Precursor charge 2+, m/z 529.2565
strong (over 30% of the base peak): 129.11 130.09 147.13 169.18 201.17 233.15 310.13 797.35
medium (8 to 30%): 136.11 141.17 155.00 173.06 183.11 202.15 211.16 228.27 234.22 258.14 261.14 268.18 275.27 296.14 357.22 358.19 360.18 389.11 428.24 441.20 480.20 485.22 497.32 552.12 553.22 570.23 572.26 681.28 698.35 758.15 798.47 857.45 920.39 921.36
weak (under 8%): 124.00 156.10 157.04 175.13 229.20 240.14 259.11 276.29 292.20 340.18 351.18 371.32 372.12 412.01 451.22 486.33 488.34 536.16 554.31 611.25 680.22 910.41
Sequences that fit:
- M[+15.9949]IVQEMYK, high
Modified residues: oxidation on M1; Chemical formula: C46H76N10O14S2; Calculated monoisotopic mass: 1056.4984 Da; Intensity explained: 39%; Protein: NCK-interacting protein with SH3 domain (Nckipsd, Q9ESJ4); Position in protein: 697-704; Organism: Mus musculus; Order taken from the database: none
Identified fragments: 147.13 (y1), 310.13 (y2), 441.20 (y3), 570.23 (y4), 698.35 (y5), 797.35 (y6), 910.41 (y7), 261.14 (b2), 360.18 (b3), 488.34 (b4), 129.11 (y1-H2O), 292.20 (y2-H2O), 680.22 (y5-H2O), 681.28 (y5-NH3), 233.15 (a2), 136.11 (imm. Y), 798.47 (y6 iso1)

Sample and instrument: Species sampled: Mus musculus. Sample conditions: material: spinal cord lysate; extract: SDS-PAGE gel slice, in-gel trypsin digest. Instrument of acquisition: Orbitrap Fusion Lumos. The fragment scans are low resolution (about ±0.5 m/z).